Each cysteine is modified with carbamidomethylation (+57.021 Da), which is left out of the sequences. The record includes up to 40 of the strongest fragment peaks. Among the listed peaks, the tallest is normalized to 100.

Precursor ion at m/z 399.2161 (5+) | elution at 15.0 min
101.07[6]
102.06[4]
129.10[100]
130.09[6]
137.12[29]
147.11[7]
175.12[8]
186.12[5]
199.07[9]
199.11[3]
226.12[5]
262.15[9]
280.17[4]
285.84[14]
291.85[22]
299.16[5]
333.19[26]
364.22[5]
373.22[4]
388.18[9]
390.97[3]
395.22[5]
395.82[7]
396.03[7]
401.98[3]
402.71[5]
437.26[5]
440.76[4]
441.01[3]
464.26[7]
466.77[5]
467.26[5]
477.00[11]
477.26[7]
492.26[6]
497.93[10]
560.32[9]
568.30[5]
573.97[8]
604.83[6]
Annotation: 175.12 -> y1, 262.15 -> y2, 333.19 -> y3, 402.71 -> y7++, 464.26 -> y12+++, 497.93 -> y13+++, 573.97 -> y15+++, 388.18 -> b4, 101.07 -> imm(Q)
Suggested sequence: SGKDLTKRSSQTQNKASR
Probability correct: 0.90
Runners-up: none
PTMs: none
Calculated monoisotopic mass: 1991.0508 Da
Mass error: -3.4 ppm
Matched intensity: 22%
Backbone bonds with an ion: 8 of 17
From protein: Protein SET (SET, Q01105)
Protein positions: 175-192

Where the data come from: The sample analysed here came from Homo sapiens. Protein digestion was performed with trypsin. The fragmentation method was HCD.